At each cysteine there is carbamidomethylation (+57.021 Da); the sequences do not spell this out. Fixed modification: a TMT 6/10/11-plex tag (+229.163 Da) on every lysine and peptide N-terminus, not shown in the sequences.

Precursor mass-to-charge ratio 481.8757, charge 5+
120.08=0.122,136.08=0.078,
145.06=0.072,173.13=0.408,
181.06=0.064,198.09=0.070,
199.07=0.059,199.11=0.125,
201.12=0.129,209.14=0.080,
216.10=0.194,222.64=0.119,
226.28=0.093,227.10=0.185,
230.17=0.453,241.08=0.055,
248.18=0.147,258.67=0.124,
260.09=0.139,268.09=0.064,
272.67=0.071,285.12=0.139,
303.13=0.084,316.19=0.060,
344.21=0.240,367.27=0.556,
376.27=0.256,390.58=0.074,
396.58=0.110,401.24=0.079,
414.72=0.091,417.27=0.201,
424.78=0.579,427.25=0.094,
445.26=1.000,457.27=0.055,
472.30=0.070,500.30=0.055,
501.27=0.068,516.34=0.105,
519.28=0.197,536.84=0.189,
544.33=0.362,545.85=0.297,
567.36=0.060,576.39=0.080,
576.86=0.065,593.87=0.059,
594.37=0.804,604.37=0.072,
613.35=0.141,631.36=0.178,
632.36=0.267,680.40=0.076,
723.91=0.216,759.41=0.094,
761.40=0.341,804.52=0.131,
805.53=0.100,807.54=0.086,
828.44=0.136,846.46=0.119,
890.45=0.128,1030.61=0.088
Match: NTVSQSISGDPEIDKK [confident, 99%]
Mods: only the fixed ones; Calculated mass: 2404.3418 Da; Error: +0.1 ppm; Intensity explained: 70%; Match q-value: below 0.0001; Protein: Eukaryotic translation initiation factor 2A (EIF2A, Q9BY44); Location: 521-536; Residues the ladder does not order: G9-D10, E12-I13
Peak labels:
120.08=0.122 <n/a>,136.08=0.078 <n/a>,
145.06=0.072 <int. SG>,173.13=0.408 <int. TV-28>,
181.06=0.064 <n/a>,198.09=0.070 <int. SQ-18>,
199.07=0.059 <n/a>,199.11=0.125 <int. PE-28>,
201.12=0.129 <int. TV>,209.14=0.080 <n/a>,
216.10=0.194 <int. SQ>,222.64=0.119 <n/a>,
226.28=0.093 <n/a>,227.10=0.185 <int. PE>,
230.17=0.453 <tag ion>,241.08=0.055 <n/a>,
248.18=0.147 <n/a>,258.67=0.124 <n/a>,
260.09=0.139 <int. SGD>,268.09=0.064 <n/a>,
272.67=0.071 <n/a>,285.12=0.139 <int. SQS-18>,
303.13=0.084 <int. SQS>,316.19=0.060 <n/a>,
344.21=0.240 <b1>,367.27=0.556 <y2^2>,
376.27=0.256 <y1>,390.58=0.074 <n/a>,
396.58=0.110 <y6^3>,401.24=0.079 <n/a>,
414.72=0.091 <n/a>,417.27=0.201 <a2>,
424.78=0.579 <y3^2>,427.25=0.094 <b2-18>,
445.26=1.000 <b2>,457.27=0.055 <n/a>,
472.30=0.070 <n/a>,500.30=0.055 <n/a>,
501.27=0.068 <n/a>,516.34=0.105 <a3>,
519.28=0.197 <n/a>,536.84=0.189 <y5-18^2>,
544.33=0.362 <b3>,545.85=0.297 <y5^2>,
567.36=0.060 <n/a>,576.39=0.080 <n/a>,
576.86=0.065 <n/a>,593.87=0.059 <n/a>,
594.37=0.804 <y6^2>,604.37=0.072 <n/a>,
613.35=0.141 <b4-18>,631.36=0.178 <b4>,
632.36=0.267 <n/a>,680.40=0.076 <y8^2>,
723.91=0.216 <y9^2>,759.41=0.094 <b5>,
761.40=0.341 <n/a>,804.52=0.131 <n/a>,
805.53=0.100 <n/a>,807.54=0.086 <n/a>,
828.44=0.136 <b6-18>,846.46=0.119 <b6>,
890.45=0.128 <n/a>,1030.61=0.088 <n/a>

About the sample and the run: The sample originates from Homo sapiens. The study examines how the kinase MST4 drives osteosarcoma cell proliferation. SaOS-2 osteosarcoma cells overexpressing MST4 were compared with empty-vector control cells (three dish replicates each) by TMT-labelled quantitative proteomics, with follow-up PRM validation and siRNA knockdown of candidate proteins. Conditions of this sample: strain: SaOS-2; material: osteosarcoma cells; tmt mix: MST4 overexpression and empty vector control, three replicates each. Protein digestion was performed with trypsin. The instrument was Orbitrap Fusion, and the fragmentation method was HCD.